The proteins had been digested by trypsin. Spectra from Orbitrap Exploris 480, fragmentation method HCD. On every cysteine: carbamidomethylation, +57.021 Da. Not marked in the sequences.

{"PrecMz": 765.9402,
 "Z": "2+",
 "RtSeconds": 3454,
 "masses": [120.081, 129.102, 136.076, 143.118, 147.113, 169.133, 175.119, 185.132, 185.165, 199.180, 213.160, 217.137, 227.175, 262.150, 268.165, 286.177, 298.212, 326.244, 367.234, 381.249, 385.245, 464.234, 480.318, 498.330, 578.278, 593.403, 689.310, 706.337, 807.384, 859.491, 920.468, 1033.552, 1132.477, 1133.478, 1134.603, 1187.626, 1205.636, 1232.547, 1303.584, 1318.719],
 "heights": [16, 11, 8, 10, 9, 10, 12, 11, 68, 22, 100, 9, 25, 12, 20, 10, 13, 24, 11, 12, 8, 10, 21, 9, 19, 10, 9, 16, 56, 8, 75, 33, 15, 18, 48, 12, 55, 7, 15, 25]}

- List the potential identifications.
  VLIATILTQNTTDK
Est. probability: 99%

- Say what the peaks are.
  147.113 y1, 464.234 y4, 578.278 y5, 706.337 y6, 807.384 y7, 920.468 y8, 1033.552 y9, 1134.603 y10, 1205.636 y11, 1318.719 y12, 213.160 b2, 326.244 b3, 498.330 b5, 129.102 y1-H2O, 689.310 y6-NH3, 1187.626 y11-H2O, 480.318 b5-H2O, 593.403 b6-H2O, 185.165 a2, 199.180 LI-CO internal, 227.175 LI internal, 268.165 IAT-H2O internal, 286.177 IAT internal, 298.212 LIA internal